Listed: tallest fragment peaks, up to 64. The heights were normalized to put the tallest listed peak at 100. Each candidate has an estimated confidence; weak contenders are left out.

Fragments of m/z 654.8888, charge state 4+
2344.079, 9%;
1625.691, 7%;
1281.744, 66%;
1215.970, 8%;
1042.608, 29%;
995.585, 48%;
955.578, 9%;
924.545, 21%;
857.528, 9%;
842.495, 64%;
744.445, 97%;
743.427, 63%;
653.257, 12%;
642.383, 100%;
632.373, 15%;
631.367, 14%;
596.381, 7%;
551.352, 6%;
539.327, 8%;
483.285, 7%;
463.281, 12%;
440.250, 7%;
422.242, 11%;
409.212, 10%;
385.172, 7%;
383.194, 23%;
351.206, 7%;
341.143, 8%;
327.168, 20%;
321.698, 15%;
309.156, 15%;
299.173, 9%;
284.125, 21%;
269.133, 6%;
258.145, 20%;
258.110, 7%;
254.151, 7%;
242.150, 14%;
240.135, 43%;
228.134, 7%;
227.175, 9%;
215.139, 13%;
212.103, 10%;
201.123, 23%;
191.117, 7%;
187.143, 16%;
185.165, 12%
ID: LGALQLLSAGAIAGVPAASLVTPADVIK
Estimated confidence: 90%
Other candidates: nothing close
Modified residues: none | Molecular formula: C119H206N30O35 | Theoretical neutral mass: 2615.5262 Da | Error: -0.0 ppm | Matched intensity: 65% | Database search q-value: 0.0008 | Source protein: Calcium-binding mitochondrial carrier protein Aralar1 (slc25a12, Q6PFM3) | Protein's organism: Danio rerio | Precursor neutral mass: 2615.526 Da | Residues whose order the peaks leave open: L1-A3, L4-Q5, L7-G10, I12-V15, P16-A18, P23-K28
Annotated peaks: [(642.383, "y6"), (1281.744, "y13"), (842.495, "y8"), (743.427, "y7"), (995.585, "b11"), (240.135, "int PAA"), (1042.608, "y10"), (201.123, "int LS"), (383.194, "int PADV"), (924.545, "b10"), (284.125, "int PAD"), (327.168, "int PAAS"), (321.698, "y6++"), (632.373, "y13-H2O++"), (242.150, "b3"), (955.578, "y9"), (227.175, "int LL"), (483.285, "b5"), (440.250, "int PAASL"), (254.151, "int GVP"), (385.172, "int TPAD"), (228.134, "int AGV"), (596.381, "b6")]

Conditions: Sample organism: Danio rerio. The sample: material: regenerating mandible tissue. Enzyme: trypsin. Mass spectrometer: Q Exactive HF. The software merged each recognised isotope cluster into one peak at charge 1.